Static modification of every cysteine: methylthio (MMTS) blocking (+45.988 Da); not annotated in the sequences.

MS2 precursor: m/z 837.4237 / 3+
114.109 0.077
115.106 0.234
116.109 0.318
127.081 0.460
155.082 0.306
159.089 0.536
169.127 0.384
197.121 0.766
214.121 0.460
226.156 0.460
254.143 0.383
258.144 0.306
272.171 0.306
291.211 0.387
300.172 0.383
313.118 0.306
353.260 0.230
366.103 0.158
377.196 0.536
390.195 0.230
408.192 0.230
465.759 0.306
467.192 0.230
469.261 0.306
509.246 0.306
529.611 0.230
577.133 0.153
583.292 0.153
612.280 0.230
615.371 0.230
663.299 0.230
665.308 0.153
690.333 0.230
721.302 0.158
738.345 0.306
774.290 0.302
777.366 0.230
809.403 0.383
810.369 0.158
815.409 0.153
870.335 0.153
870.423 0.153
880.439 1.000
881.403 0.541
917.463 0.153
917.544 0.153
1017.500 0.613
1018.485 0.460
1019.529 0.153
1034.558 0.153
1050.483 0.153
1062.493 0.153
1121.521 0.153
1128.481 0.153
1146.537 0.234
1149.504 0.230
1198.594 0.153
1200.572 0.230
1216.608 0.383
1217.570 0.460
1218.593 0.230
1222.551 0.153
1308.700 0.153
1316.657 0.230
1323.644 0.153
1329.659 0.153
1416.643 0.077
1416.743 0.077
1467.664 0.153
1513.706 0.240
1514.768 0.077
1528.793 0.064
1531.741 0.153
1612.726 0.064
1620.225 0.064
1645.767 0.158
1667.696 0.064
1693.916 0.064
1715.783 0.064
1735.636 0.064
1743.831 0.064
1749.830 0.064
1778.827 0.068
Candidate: VNVGPVIWDNTVAQHAANYANTR (high, 90%)
Modifications: none
Chemical formula: C110H168N34O34
Calculated mass: 2509.2462 Da
Mass error: +1.2 ppm
Explained intensity: 26%
Backbone bonds with an ion: 9 of 22
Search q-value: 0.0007
Species: Corchorus olitorius
Fragment matches:
ion	m/z
y8	880.439
y9	1017.500
immonium W	159.089
b2	214.121
y11	1216.608
y7	809.403
y9(2+)	509.246
y6	738.345
y14-NH3	1513.706
y3	390.195
y6-NH3	721.302
y15	1645.767
y19-NH3(2+)	1062.493
y10-NH3	1128.481
y11-H2O	1198.594
y13	1416.743

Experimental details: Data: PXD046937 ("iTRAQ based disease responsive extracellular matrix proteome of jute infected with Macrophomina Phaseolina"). Species of origin: Corchorus olitorius. Experimental condition: run type: fraction series; material: seedling extracellular matrix; extract: CaCl2-extracted cell wall proteins; itraq mix: uninfected control (114), Macrophomina phaseolina infected 24 h (115), 48 h (116), 96 h (117); fraction: SCX fraction 8. The protein sample was treated with trypsin for digestion. Instrument for these spectra: TripleTOF 6600.